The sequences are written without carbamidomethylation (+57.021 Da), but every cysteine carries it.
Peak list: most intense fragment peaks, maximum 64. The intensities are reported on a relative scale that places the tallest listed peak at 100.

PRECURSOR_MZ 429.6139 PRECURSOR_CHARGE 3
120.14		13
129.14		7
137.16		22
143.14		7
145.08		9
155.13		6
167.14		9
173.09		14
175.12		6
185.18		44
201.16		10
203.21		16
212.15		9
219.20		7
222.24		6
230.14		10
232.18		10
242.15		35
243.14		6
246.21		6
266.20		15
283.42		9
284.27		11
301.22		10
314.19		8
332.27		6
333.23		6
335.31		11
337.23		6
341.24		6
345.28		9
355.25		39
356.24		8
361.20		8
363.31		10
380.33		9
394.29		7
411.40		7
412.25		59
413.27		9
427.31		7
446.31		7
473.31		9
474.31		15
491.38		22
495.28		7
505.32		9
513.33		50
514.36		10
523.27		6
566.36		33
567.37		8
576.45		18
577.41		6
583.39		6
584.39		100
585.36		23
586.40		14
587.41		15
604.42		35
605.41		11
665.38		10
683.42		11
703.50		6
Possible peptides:
#1 K[+8.0142]ILQLVATGAVR[+10.0083] (confidence 0.99)
Modifications: a heavy SILAC label on K1 and a heavy SILAC label on R12 | Elemental formula: C45[13C]12H105N11[15N]6O15 | Monoisotopic mass: 1285.8201 Da | Precursor error: -0.2 ppm | Matched intensity: 60% | Protein match: Glutamine--tRNA ligase (QARS1, P47897) | Location: 498-509 | Taxon: Homo sapiens | Neutral mass: 1285.820 Da | Order not fixed by the main ion series: K1-L3
Ion assignments: 584.39 = y6, 412.25 = y4, 513.33 = y5, 185.18 = y1, 355.25 = y3, 604.42 = b5, 585.36 = y6 iso1, 491.38 = b4, 266.20 = y2-H2O, 474.31 = b4-NH3, 587.41 = b5-NH3, 335.31 = a3, 605.41 = b5 iso1, 284.27 = y2, 683.42 = y7, 363.31 = b3, 514.36 = y5 iso1, 232.18 = b2-H2O, 345.28 = b3-H2O, 167.14 = y1-H2O, 413.27 = y4 iso1, 356.24 = y3 iso1, 394.29 = y4-H2O, 495.28 = y5-H2O, 246.21 = b4^2+, 222.24 = a2, 703.50 = b6, 337.23 = y3-H2O

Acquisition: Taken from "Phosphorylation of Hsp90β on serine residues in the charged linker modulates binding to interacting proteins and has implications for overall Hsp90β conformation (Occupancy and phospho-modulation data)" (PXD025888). Taxonomy: Homo sapiens. Spectrometer: Orbitrap Fusion. Fragment m/z values are accurate only to about 0.5.